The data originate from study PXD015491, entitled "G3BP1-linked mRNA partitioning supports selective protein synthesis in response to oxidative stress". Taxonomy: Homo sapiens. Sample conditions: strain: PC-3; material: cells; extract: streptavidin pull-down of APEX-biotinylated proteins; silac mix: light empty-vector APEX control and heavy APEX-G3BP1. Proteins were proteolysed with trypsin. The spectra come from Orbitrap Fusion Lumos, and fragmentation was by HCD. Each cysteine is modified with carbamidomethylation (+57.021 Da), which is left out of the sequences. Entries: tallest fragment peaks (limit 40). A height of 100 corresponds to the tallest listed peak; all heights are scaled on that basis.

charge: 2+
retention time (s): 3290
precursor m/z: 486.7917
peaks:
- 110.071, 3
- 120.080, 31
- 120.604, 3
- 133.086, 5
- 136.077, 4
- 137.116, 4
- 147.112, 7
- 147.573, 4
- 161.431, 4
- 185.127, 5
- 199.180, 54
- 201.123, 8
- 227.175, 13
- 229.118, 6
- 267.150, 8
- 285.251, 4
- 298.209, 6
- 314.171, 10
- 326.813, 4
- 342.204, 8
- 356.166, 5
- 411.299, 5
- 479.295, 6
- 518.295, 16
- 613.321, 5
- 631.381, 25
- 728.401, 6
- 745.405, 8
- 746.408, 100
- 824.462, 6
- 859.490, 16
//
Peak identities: 185.127 [y1], 518.295 [y4], 631.381 [y5], 746.408 [y6], 859.490 [y7], 227.175 [b2], 342.204 [b3], 728.401 [y6-H2O], 199.180 [a2], 201.123 [LS internal], 229.118 [LD internal], 120.080 [imm F]
Sequence: LLDLSVFR[Label:13C(6)15N(4)] 99%
Chemical formula: C39[13C]6H75N7[15N]4O12
Mass error: +0.9 ppm
Share of listed intensity explained: 74%
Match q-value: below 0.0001
From protein: Monocarboxylate transporter 4 (SLC16A3, O15427)
Species: Homo sapiens
Neutral mass: 971.569 Da